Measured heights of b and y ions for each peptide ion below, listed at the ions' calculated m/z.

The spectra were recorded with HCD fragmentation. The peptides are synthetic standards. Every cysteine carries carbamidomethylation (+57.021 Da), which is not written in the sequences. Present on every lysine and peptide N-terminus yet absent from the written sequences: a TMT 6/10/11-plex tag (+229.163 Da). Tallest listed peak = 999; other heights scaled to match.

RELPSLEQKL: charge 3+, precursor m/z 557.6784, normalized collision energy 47
132.102 = 460 y1
193.639 = 500 b1^2+
258.161 = 949 b2^2+
314.703 = 350 b3^2+
363.229 = 450 b4^2+
386.271 = 669 b1
406.745 = 919 b5^2+
463.287 = 260 b6^2+
489.360 = 999 y2
515.314 = 400 b2
527.808 = 300 b7^2+
617.418 = 579 y3
628.398 = 340 b3
746.461 = 579 y4
812.483 = 400 b5
859.545 = 130 y5
925.567 = 120 b6
946.577 = 110 y6
1043.630 = 90 y7
1054.609 = 240 b7

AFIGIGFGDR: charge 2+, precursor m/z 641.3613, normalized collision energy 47
175.119 = 999 y1
276.132 = 20 y5^2+
290.146 = 80 y2
301.207 = 909 b1
347.167 = 80 y3
448.276 = 829 b2
494.236 = 50 y4
551.257 = 130 y5
561.360 = 280 b3
618.381 = 759 b4
664.341 = 50 y6
721.363 = 150 y7
731.465 = 100 b5
788.487 = 130 b6
834.447 = 70 y8
981.515 = 60 y9

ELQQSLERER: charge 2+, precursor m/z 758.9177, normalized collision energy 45
175.119 = 669 y1
304.162 = 270 y2
359.213 = 999 b1
460.263 = 100 y3
472.297 = 480 b2
579.815 = 20 y9^2+
589.305 = 20 y4
600.355 = 519 b3
607.341 = 60 b8^2+
671.862 = 20 b9^2+
728.414 = 310 b4
789.421 = 30 y6
815.446 = 310 b5
917.480 = 30 y7
928.530 = 80 b6
1057.573 = 120 b7
1158.623 = 70 y9
1213.674 = 20 b8

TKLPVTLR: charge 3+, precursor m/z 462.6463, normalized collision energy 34
175.119 = 829 y1
288.203 = 30 y2
293.190 = 20 y5^2+
344.742 = 260 b2^2+
389.251 = 40 y3
401.284 = 699 b3^2+
449.810 = 60 b4^2+
488.319 = 20 y4
499.344 = 689 b5^2+
528.361 = 230 y7^2+
549.868 = 999 b6^2+
585.372 = 290 y5
606.410 = 360 b7^2+
698.456 = 60 y6
801.560 = 20 b3